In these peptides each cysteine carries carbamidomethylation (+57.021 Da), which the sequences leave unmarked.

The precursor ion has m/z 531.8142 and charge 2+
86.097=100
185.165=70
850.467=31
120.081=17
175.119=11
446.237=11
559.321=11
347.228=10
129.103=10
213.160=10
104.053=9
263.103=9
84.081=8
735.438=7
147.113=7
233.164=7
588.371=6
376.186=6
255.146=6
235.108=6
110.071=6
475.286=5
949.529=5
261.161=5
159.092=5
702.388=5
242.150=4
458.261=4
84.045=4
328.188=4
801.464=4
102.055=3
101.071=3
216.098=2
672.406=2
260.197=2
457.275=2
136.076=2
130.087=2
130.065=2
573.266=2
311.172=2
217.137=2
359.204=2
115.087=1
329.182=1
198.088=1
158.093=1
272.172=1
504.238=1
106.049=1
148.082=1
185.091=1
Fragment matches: 147.113 y1 +K, 260.197 y2 +L, 347.228 y3 +S, 475.286 y4 +Q, 588.371 y5 +L, 735.438 y6 +F, 850.467 y7 +D, 949.529 y8 +V, 213.160 b2 +LV, 328.188 b3 +D, 129.103 y1-18, 130.087 y1-17, 457.275 y4-18, 458.261 y4-17, 185.165 a2, 198.088 QS-18 internal, 216.098 QS internal, 233.164 FL-28 internal, 235.108 DF-28 internal, 242.150 LQ internal, 261.161 FL internal, 263.103 DF internal, 311.172 LQS-18 internal, 329.182 LQS internal, 376.186 DFL internal, 84.045 Q-17 immonium, 84.081 K-17 immonium, 86.097 L/I immonium, 101.071 Q immonium, 120.081 F immonium
Putative IDs:
#1 LVDFLQSLK - 0.99
Matched intensity: 80%
Bonds covered: 8 of 8
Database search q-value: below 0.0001
Protein: AB hydrolase-1 domain-containing protein (DPMN_151802, A0A9D4FJ73)
Position in protein: 259-267
Precursor neutral mass: 1061.614 Da
Further peaks fit a co-eluting peptide: LKGDMLEMILSSPR, 3+, precursor 530.62. Ions: 175.119 y1, 272.172 y2, 359.204 y3, 446.237 y4, 559.321 y5, 672.406 y6

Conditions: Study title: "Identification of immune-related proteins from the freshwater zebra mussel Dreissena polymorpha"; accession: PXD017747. The sample analysed here came from Dreissena polymorpha. For digestion, trypsin was used. Acquired on Q Exactive HF.